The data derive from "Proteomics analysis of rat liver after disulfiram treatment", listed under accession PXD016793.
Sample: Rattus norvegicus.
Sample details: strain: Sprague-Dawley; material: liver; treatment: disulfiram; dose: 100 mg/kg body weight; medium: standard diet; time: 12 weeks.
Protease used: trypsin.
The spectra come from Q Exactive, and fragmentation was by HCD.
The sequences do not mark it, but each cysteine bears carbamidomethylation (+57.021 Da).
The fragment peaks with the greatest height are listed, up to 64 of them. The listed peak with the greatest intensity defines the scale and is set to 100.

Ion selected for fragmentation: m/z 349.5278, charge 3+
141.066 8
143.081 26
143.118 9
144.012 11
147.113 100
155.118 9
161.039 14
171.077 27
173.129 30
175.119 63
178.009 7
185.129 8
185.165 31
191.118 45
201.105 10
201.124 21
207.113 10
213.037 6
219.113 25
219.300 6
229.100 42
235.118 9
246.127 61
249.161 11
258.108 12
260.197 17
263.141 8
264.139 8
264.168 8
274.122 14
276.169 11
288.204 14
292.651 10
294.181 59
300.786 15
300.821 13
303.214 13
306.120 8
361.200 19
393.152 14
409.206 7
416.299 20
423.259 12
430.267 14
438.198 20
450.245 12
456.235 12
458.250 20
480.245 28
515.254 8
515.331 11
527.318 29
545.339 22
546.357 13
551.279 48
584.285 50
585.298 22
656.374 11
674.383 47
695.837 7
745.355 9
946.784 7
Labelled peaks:
m/z 147.113: y1
m/z 246.127: a2
m/z 264.168: y4-H2O++
m/z 274.122: b2
m/z 303.214: y2
m/z 416.299: y3
m/z 545.339: y4
m/z 656.374: y5-H2O
m/z 674.383: y5
Top hit: CLVEELRK
How sure: secure, 99%
Not ruled out: none
Elemental formula: C44H79N13O14S | Calculated mass: 1045.5590 Da | Precursor error: +2.4 ppm | Intensity explained: 23% | Bond coverage: 6 of 7 | Precursor neutral mass: 1045.562 Da | Stretches of unproven order: C1-L2